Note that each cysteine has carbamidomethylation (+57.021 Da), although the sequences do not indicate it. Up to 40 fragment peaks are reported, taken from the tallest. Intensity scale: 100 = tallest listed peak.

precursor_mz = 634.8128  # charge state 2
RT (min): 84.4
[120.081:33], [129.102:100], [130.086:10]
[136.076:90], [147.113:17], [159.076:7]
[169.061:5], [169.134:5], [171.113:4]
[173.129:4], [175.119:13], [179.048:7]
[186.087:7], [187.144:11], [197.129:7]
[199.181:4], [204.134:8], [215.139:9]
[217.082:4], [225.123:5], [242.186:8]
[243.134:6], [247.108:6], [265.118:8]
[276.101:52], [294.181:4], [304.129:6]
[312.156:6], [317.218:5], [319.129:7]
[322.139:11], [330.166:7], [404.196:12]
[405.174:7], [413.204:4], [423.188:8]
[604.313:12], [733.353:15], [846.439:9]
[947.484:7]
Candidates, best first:
#1 TGYTLESLKPC, secure, 99%
Explained intensity: 58%; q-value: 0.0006; Organism: Homo sapiens; Precursor neutral mass: 1267.611 Da; Specificity: one end was not made by the enzyme
Annotation:
179.048,y1
276.101,y2
404.196,y3
604.313,y5
733.353,y6
846.439,y7
947.484,y8
159.076,b2
322.139,b3
423.188,b4
304.129,b3-H2O
405.174,b4-H2O
187.144,int(TL-CO)
197.129,int(TL-H2O)
215.139,int(TL)
217.082,int(ES)
225.123,int(LE-H2O)
242.186,int(LK)
243.134,int(LE)
247.108,int(YT-H2O)
265.118,int(YT)
312.156,int(LES-H2O)
330.166,int(LES)
136.076,immonium Y

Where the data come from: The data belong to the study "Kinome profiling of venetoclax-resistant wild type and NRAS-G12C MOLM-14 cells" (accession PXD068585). The analysed material came from Homo sapiens. Sample conditions: strain: MOLM-14; material: cells; genotype: NRAS G12C; extract: multiplexed kinase inhibitor bead enrichment. Enzyme: trypsin. Fragmentation was carried out by HCD, with Q Exactive HF as the instrument.